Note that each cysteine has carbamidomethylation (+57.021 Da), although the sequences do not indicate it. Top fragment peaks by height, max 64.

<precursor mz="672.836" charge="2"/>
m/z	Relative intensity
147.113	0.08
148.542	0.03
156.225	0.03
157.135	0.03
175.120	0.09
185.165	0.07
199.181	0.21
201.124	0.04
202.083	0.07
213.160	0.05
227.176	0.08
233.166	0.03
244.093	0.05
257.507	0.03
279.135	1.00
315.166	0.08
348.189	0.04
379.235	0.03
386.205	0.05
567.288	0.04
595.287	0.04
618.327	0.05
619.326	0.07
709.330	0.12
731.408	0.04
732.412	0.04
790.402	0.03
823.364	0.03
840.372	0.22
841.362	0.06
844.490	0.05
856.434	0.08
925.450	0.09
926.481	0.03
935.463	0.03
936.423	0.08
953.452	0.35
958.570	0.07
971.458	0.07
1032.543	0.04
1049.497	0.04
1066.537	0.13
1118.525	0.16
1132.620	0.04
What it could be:
  NLETHNMLIPY [98%]
Mods: none; Monoisotopic mass: 1343.6544 Da; Explained intensity: 57%; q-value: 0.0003; Observed mass: 1343.657 Da; Specificity: one end was not made by the enzyme
Peak assignments:
279.14 y2
953.45 b8
840.37 b7
199.18 int. LI-CO
1066.54 b9
709.33 b6
227.18 int. LI
936.42 b8-NH3
971.46 y8-NH3
567.29 a5
595.29 b5

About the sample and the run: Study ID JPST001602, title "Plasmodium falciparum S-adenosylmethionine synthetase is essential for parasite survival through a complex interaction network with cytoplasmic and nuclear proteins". Proteins were subjected to digestion with trypsin. The spectra were recorded with HCD fragmentation.